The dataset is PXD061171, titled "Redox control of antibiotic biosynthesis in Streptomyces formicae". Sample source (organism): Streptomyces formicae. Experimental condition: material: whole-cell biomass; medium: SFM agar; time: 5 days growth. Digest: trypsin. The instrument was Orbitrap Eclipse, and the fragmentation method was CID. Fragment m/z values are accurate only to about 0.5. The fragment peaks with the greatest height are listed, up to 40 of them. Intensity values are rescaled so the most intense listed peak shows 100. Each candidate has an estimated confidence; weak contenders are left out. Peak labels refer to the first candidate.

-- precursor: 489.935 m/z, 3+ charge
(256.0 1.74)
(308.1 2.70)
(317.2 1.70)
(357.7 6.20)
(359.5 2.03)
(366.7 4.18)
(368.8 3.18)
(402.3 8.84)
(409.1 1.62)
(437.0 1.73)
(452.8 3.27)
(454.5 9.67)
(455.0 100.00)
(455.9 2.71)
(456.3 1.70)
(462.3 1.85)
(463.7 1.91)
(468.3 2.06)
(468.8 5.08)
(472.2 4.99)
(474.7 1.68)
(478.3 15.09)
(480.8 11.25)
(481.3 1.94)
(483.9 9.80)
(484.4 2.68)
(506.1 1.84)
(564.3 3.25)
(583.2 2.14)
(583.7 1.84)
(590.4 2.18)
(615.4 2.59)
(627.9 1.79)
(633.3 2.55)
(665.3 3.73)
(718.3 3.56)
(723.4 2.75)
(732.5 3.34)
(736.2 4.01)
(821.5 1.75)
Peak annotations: 564.3: y5, 665.3: y6 +T, 736.2: y7 +A, 368.8: y7²⁺, 468.8: y9²⁺ +TV, 633.3: b4, 732.5: b5 +V, 402.3: b6²⁺ +A, 452.8: b7²⁺ +T, 583.2: b9²⁺ +NM[Oxidation], 718.3: y7-H2O, 615.4: b4-H2O, 483.9: prec-H2O³⁺
Suggested sequence: [TMTpro]-GAVTVATNM[Oxidation]AGR
How sure: very likely
Chemical formula: C54[13C]7H107N17[15N]2O20S | Bond coverage: 6 of 11 | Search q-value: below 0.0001 | From protein: Protein translocase subunit SecA (secA, A0A291Q9L4) | Order not shown by the fragments: G1-V3, N8-M9, A10-R12